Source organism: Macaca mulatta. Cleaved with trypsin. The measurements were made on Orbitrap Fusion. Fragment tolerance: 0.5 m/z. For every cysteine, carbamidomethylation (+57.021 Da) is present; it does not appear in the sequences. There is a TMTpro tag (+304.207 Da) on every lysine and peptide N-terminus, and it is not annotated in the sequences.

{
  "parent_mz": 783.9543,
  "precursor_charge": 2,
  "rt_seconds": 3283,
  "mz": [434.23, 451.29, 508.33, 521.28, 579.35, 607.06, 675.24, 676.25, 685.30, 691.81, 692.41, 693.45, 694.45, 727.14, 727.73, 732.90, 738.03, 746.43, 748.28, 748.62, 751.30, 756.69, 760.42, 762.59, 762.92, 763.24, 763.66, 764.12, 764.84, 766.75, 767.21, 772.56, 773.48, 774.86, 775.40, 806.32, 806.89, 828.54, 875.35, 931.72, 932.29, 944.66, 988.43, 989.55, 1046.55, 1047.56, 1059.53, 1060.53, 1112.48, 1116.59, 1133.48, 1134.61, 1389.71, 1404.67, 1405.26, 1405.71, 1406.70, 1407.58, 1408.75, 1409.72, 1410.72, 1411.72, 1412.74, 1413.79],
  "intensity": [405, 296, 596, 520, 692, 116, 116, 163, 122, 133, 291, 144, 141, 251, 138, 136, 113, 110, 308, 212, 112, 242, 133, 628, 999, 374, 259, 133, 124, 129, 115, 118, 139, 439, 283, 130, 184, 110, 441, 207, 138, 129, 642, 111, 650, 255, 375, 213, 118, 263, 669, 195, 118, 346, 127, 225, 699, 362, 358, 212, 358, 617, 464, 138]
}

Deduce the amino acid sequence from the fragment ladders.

Charge 2+ and m/z 783.9543 put the neutral mass of the precursor at 1565.894 Da.

y ladder as read from the C-terminus, with water plus a proton (19.018) as the base:
y1 451.29: +432.27 = K(+304.21)
y2 508.33: +57.04 = G
y3 579.35: +71.02 = A
y4 692.41: +113.06 = L/I
y ion 1046.55: +354.14 = an unresolved gap
y ion 1133.48: +86.93 = S
From the last y ion to the intact peptide (MH+): 433.42 = E with the terminal +304.21

b series, N-terminal end first, starting from the mass of a proton (1.007):
b1 434.23: +433.22 = E with the terminal +304.21
b2 521.28: +87.05 = S
b4 746.43: +225.15 = a gap that fits P + Q (order open)
b5 875.35: +128.92 = E
b6 988.43: +113.08 = L/I
b7 1059.53: +71.10 = A
b8 1116.59: +57.06 = G
Beyond the last b ion, up to the whole peptide (MH+, less water): 432.30 = K(+304.21)

Sequence with mass gaps: ES{225.15}ELAGK. Any L could be I.

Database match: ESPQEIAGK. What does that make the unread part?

225.15 = PQ (calculated 225.111)
The whole peptide comes to 1565.891 Da, against 1565.894 measured.

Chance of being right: 99%
Peak assignments:
| m/z | ion |
|---|---|
| 434.23 | b1 |
| 451.29 | y1 |
| 508.33 | y2 |
| 521.28 | b2 |
| 579.35 | y3 |
| 692.41 | y4 |
| 693.45 | y4 M+1 |
| 746.43 | b4 |
| 774.86 | p-H2O++ |
| 875.35 | b5 |
| 988.43 | b6 |
| 989.55 | b6 M+1 |
| 1046.55 | y7 |
| 1047.56 | y7 M+1 |
| 1059.53 | b7 |
| 1060.53 | b7 M+1 |
| 1116.59 | b8 |
| 1133.48 | y8 |
| 1134.61 | y8 M+1 |